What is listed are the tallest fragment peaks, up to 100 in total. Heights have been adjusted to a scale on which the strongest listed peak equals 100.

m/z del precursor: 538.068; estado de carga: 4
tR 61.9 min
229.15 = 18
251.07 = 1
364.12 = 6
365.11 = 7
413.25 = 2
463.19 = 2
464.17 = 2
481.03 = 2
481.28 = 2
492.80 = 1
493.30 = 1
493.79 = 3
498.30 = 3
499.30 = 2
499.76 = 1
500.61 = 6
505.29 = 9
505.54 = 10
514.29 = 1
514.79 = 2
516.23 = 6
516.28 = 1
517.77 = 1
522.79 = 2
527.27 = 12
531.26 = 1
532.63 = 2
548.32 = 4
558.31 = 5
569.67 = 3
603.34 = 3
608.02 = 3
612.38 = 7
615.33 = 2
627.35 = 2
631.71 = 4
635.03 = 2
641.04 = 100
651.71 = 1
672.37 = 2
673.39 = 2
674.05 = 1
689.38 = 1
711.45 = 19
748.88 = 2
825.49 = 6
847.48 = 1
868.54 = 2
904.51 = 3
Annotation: 229.15 [y2], 569.67 [b16^3], 608.02 [b17^3], 641.04 [b18^3], 673.39 [b19^3]
Putative peptide: IAVKGEAKPTDKEIIIDVPL
Certainty: favoured, 80%

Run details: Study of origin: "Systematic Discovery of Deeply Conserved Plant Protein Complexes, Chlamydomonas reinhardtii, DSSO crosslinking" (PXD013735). Material from Chlamydomonas reinhardtii was analysed. Native lysate fractionated on BioSep SEC-s-4000; fractions crosslinked with 0.5 mM DSSO for 1 h, ultrafiltered, reduced/alkylated, digested with trypsin or chymotrypsin, C18 desalted; Orbitrap Fusion Lumos, 135 min data-dependent MS2 (CID) and MS3 (HCD) crosslink method. The sample: run type: fraction series; strain: UTEX 90; material: whole-cell native extract; treatment: DSSO crosslinking (0.5 mM, 1 hour); extract: size exclusion chromatography fraction of native extract; fraction: SEC fraction 16. Cleaved with chymotrypsin. Spectra from Orbitrap Fusion Lumos, fragmentation method CID.